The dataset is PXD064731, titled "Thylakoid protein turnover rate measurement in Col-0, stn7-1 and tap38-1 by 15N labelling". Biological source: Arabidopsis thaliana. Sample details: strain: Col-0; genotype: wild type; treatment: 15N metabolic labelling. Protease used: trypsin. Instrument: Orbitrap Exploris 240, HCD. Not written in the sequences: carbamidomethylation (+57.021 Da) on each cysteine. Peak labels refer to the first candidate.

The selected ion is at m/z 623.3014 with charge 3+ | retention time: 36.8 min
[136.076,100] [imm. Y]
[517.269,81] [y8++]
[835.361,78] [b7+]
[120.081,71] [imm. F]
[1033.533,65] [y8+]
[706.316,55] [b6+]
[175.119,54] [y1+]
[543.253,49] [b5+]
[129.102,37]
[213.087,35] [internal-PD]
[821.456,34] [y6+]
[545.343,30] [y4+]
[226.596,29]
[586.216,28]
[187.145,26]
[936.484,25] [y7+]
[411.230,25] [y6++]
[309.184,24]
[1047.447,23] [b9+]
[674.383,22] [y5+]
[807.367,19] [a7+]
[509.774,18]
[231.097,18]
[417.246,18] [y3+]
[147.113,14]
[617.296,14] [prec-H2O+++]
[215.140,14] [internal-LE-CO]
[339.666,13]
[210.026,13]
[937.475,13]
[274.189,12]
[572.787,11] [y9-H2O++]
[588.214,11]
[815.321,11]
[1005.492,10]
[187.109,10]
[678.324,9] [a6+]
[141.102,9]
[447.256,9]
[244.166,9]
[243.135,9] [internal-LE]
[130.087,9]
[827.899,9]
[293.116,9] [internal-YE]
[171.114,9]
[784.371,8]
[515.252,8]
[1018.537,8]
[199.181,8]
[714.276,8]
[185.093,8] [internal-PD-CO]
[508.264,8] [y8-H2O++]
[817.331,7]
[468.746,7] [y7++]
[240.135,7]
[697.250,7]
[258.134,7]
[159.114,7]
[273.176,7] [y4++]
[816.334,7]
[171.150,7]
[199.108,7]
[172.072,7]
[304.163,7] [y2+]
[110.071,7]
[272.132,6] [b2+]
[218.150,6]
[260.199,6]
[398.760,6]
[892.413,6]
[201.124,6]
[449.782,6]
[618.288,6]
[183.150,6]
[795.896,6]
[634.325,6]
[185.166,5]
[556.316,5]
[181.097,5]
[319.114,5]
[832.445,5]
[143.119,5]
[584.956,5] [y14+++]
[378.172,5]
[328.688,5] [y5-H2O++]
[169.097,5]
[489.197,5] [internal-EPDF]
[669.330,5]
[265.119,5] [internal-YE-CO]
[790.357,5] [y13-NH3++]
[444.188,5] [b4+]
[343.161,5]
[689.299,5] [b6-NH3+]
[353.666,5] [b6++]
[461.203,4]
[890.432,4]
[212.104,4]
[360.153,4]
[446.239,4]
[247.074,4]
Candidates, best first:
* N[Deamidated]RDGVYEPDFEKLER [95%]
Mods: deamidation on N1
Molecular formula: C81H122N22O29
Mass error: +4.0 ppm
Matched intensity: 61%
Backbone bonds with an ion: 13 of 14
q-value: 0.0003
Precursor neutral mass: 1866.882 Da